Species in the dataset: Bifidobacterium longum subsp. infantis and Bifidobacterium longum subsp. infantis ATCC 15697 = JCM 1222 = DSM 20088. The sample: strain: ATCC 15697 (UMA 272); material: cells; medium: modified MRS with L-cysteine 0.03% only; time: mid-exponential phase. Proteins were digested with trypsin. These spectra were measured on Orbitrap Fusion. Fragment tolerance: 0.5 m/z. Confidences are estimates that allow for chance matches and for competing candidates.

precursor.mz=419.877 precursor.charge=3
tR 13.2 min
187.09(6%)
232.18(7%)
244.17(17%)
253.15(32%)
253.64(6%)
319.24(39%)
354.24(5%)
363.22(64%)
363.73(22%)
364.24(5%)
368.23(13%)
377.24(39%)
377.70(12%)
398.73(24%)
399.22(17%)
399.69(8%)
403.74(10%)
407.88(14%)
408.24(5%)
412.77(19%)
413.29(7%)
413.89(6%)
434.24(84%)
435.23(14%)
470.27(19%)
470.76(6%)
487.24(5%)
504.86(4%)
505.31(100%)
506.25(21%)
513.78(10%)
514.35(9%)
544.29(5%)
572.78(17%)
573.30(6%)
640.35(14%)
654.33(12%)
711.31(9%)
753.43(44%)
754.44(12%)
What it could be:
1. LGSHTTGVADSGR [very strong, 99%]
Modified residues: none
Formula: C50H84N18O20
Theoretical neutral mass: 1256.6109 Da
Intensity explained: 74%
Backbone bonds with an ion: 7 of 12
From protein: ECF transporter S component (Blon_0723, B7GPU7)
Protein positions: 34-46
Neutral mass: 1256.609 Da
Assigned peaks: 232.18 y2 | 253.15 y5^2 | 319.24 y3 | 363.22 y11^3 | 368.23 b8-H2O^2 | 377.24 b8^2 or b4-H2O | 403.74 b9-H2O^2 | 412.77 b9^2 | 434.24 y4 | 435.23 y4 13C | 470.27 b10^2 | 487.24 y5-H2O | 504.86 b11-H2O^2 | 505.31 y5 | 506.25 y5 13C | 513.78 b11^2 | 544.29 y11^2 | 572.78 y12^2 | 654.33 b7 | 753.43 b8 | 754.44 b8 13C